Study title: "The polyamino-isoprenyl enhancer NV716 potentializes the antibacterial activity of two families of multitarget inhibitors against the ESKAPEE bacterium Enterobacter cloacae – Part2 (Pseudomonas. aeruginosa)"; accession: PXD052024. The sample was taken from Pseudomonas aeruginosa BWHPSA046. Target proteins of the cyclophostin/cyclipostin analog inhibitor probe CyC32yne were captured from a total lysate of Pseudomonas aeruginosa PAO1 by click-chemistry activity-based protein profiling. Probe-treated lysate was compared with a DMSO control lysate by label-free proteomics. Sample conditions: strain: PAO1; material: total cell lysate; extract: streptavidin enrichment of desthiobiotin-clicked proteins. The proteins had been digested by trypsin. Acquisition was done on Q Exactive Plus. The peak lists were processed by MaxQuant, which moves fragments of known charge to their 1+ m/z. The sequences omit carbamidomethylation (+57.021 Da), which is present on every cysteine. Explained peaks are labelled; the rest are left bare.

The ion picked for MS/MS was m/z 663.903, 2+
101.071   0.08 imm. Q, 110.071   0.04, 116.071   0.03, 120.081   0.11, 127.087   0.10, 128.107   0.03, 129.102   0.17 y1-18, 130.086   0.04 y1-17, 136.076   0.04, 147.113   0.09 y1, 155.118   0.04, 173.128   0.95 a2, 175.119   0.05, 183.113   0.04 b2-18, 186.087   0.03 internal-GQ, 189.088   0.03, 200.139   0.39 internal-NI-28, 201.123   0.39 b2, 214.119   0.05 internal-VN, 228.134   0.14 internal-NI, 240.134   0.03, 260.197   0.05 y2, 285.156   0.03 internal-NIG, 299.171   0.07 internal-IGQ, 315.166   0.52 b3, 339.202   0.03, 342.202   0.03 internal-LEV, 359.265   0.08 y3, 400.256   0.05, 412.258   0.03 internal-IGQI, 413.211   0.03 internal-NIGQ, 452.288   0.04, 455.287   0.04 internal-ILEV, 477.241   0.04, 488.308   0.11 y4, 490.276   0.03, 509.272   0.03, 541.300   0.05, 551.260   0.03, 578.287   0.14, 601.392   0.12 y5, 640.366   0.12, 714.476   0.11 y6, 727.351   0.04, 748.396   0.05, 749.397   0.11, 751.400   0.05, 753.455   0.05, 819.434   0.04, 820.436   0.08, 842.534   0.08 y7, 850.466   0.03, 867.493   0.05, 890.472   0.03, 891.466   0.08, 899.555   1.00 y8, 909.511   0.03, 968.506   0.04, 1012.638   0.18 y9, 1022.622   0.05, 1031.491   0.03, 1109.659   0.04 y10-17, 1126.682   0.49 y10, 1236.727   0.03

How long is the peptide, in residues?
12 residues.

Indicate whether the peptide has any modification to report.
Modifications to report: none.

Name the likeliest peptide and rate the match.
TVNIGQILEVIK (very strong)

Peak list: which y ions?
y1, y2, y3, y4, y5, y6, y7, y8, y9 and y10.

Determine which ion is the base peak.
The ion y8 gives the peak at m/z 899.555; it corresponds to the last 8 residues (GQILEVIK), charge 1+.